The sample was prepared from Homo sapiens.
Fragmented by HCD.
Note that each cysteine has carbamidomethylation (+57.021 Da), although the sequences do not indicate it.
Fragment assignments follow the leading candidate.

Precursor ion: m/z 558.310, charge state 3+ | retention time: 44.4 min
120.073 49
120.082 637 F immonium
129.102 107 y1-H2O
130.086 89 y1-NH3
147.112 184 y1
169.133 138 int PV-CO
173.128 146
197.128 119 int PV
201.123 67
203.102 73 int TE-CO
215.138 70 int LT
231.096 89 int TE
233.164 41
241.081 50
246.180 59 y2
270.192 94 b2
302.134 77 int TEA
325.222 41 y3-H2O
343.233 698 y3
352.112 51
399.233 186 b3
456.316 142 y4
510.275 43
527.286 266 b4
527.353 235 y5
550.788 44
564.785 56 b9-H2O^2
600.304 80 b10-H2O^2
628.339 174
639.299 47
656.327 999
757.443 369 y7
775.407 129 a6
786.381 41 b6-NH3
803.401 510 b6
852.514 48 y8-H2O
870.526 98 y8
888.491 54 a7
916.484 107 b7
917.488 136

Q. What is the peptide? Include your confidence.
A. RIEQEFLTEALPVK [confident, 99%]

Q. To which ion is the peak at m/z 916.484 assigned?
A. The m/z 916.484 peak is b7, meaning the first 7 residues (RIEQEFL), charge 1+.

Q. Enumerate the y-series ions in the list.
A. y1, y2, y3, y4, y5, y7 and y8.

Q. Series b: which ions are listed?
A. b2, b3, b4, b6 and b7.